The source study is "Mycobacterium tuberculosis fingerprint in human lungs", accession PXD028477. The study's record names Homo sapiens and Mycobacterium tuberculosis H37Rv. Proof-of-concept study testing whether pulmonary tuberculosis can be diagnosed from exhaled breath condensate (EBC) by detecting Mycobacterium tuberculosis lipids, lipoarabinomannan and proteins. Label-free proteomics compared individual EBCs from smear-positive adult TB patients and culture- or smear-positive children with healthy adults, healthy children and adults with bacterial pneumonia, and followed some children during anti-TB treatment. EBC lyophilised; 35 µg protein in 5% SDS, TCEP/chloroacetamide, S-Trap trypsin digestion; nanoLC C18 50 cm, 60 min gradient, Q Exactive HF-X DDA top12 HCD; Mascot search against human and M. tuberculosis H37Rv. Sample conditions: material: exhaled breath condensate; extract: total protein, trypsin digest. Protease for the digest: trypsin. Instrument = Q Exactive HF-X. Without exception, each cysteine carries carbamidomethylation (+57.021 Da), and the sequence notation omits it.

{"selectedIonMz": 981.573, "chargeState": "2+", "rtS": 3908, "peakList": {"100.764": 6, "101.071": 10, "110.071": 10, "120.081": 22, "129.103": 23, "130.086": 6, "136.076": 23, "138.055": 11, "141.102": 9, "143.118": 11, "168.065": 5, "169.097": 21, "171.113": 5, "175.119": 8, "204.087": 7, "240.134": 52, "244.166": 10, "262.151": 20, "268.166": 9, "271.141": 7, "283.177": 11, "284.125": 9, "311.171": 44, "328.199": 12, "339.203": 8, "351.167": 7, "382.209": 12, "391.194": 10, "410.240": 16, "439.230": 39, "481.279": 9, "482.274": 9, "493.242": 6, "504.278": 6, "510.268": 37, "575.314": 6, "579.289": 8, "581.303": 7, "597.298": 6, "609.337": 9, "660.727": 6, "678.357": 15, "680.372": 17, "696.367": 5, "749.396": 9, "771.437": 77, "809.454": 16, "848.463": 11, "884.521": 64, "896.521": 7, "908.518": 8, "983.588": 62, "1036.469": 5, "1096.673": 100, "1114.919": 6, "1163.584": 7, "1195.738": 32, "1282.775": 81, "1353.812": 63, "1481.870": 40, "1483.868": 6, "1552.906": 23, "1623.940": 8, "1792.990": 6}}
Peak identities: immonium Q at 101.071, internal PA-CO at 141.102, a2 at 143.118, internal PA at 169.097, b2 at 171.113, y1 at 175.119, internal PAA at 240.134, y2 at 262.151, b3 at 268.166, internal AAQ at 271.141, internal PAAA at 311.171, b4 at 339.203, y3 at 391.194, b5 at 410.240, internal PAAAQ at 439.230, b6 at 481.279, y4 at 504.278, internal PAAAQA at 510.268, y5 at 575.314, b7 at 609.337, b8 at 680.372, b9-H2O at 749.396, y7 at 771.437, b10-H2O at 848.463, y8 at 884.521, y18^2 at 896.521, y9 at 983.588, y10 at 1096.673, y11 at 1195.738, y12 at 1282.775, y13 at 1353.812, y14 at 1481.870, y15 at 1552.906, y16 at 1623.940
Peptide: AVPAAAQASVLVLPVAIESR 0.99
Formula: C88H152N24O26 | Calculated mass: 1961.1310 Da | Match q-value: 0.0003 | Taxon: Mycobacterium tuberculosis